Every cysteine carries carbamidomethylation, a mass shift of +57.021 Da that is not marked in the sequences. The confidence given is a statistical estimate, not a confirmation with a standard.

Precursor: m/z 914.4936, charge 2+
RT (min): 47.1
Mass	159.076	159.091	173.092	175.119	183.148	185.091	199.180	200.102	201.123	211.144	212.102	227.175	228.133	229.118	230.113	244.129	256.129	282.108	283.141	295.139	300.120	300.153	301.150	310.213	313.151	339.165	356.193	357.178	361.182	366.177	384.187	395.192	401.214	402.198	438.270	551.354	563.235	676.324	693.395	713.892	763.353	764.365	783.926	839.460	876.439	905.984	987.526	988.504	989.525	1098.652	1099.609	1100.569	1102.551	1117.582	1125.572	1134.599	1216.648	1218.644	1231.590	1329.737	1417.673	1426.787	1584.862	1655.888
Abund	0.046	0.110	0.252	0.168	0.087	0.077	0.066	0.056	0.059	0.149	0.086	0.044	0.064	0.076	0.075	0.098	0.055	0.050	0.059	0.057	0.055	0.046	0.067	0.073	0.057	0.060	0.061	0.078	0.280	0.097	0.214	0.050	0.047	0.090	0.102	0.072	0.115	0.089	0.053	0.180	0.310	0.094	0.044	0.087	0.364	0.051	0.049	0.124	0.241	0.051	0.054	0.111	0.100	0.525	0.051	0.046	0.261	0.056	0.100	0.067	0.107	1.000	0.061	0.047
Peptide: TAAGTPLVQILSLSDGER (confidence 99%)
Chemical formula: C78H134N22O28
Calculated monoisotopic mass: 1826.9738 Da
Explained intensity: 74%
Cleavages seen: 13 of 17
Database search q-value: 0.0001
Order not fixed by the main ion series: T1-A2, L13-D15, G16-E17
Identified fragments:
ion	m/z
int. GT	159.076
b2	173.092
y1	175.119
int. PL-CO	183.148
int. IL-CO	199.180
int. AAG	200.102
int. LS	201.123
int. PL	211.144
int. AGT-H2O	212.102
int. IL	227.175
int. VQ	228.133
int. AGT	230.113
b3	244.129
int. GTP	256.129
b4-H2O	283.141
b4	301.150
int. PLV	310.213
y3	361.182
b5-H2O	384.187
b5	402.198
int. PLVQ	438.270
int. PLVQI	551.354
y6	676.324
b8-H2O	693.395
y13^2+	713.892
y7	763.353
y15-H2O^2+	783.926
b9	839.460
y8	876.439
p-NH3^2+	905.984
y9	989.525
y10	1117.582
y11	1216.648
y12	1329.737
y13	1426.787
y15	1584.862
y16	1655.888

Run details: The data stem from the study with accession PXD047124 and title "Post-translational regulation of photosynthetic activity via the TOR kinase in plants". The biological material was derived from Nicotiana benthamiana. Sample conditions: material: leaf; treatment: biotin labelling; time: 2 h; extract: streptavidin enrichment of biotinylated proteins. Digestion was done with trypsin. The peptide ions were fragmented by HCD; the mass spectrometer was Q Exactive.